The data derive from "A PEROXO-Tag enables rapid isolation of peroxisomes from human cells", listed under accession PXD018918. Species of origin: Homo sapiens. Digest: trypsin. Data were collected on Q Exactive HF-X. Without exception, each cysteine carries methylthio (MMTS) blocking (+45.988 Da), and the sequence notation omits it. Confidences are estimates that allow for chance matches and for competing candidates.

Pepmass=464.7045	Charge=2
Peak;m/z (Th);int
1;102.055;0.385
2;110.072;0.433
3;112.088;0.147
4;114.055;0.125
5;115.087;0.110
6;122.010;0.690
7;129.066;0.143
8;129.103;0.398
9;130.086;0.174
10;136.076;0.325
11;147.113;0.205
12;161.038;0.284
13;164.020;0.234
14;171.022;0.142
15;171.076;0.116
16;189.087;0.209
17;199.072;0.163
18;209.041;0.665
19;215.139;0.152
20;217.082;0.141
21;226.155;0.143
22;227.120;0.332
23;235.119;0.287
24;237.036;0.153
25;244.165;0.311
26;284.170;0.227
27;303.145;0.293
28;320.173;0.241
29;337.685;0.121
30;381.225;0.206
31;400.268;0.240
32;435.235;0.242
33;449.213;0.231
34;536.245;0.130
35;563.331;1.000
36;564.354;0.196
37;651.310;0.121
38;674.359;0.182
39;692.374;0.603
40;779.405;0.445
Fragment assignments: 102.055 is imm(E) | 112.088 is imm(R-NH3) | 122.010 is a1 | 129.103 is y1-H2O | 130.086 is y1-NH3 | 136.076 is imm(Y) | 147.113 is y1 | 189.087 is internal SE-CO | 199.072 is internal SE-H2O | 209.041 is a2 | 217.082 is internal SE | 226.155 is y2-H2O | 237.036 is b2 | 244.165 is y2 | 320.173 is internal YR | 337.685 is y5-H2O++ | 400.268 is y3 | 449.213 is internal EYR | 536.245 is internal SEYR | 563.331 is y4 | 674.359 is y5-H2O | 692.374 is y5 | 779.405 is y6
Possible sequences: {"CSEYRPK": "confident"}
Elemental formula: C38H61N11O12S2 | Calculated mass: 927.3943 Da | Mass error: +0.2 ppm | Bond coverage: 6 of 6 | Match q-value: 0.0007 | Peptide ends: one end was not made by the enzyme